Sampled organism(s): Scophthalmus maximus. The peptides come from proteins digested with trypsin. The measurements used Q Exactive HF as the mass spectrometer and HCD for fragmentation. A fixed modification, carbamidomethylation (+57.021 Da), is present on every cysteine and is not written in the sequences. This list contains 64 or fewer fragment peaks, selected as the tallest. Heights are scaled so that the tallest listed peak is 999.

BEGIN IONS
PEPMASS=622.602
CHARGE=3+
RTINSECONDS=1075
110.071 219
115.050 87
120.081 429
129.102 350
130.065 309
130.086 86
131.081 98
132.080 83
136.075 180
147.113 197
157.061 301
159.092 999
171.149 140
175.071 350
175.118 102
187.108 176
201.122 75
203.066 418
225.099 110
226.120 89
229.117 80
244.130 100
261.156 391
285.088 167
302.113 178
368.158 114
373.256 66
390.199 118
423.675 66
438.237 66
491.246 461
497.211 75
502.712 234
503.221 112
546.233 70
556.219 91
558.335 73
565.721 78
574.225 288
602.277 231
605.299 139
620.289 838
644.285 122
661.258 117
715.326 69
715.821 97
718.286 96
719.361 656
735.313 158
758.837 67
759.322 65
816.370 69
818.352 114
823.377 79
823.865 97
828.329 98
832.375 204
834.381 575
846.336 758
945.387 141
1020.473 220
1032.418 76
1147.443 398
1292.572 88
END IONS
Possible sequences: {"SDFSHSGQWDVETENK": "99%"}
Mods: none; Molecular formula: C79H112N22O31; Calculated monoisotopic mass: 1864.7864 Da; Explained intensity: 75%; Backbone bonds with an ion: 14 of 15; Neutral mass: 1864.784 Da
Assigned peaks: 159.092 [Imm-W]; 620.289 [y5+]; 846.336 [b8+]; 719.361 [y6+]; 834.381 [y7+]; 491.246 [y4+]; 120.081 [Imm-F]; 203.066 [b2+]; 1147.443 [b10+]; 261.156 [y2+]; 129.102 [y1-H2O+]; 175.071 [a2+]; 574.225 [b5+]; 602.277 [y5-H2O+]; 1020.473 [y8+]; 110.071 [Imm-H]; 832.375 [y14++]; 147.113 [y1+]; 302.113 [int WD]; 390.199 [y3+]; 661.258 [b6+]; 225.099 [int SH]; 244.130 [y2-NH3+]; 131.081 [y2++]; 828.329 [b8-H2O+]; 823.865 [y14-NH3++]; 718.286 [b7+]; 556.219 [b5-H2O+]; 1292.572 [y11+]; 130.086 [y1-NH3+]; 229.117 [int VE]; 823.377 [y14-H2O++]; 1032.418 [b9+]; 201.122 [int VE-CO]; 546.233 [a5+]; 816.370 [y7-H2O+]; 715.326 [y12++]; 758.837 [y13++]; 423.675 [b8++]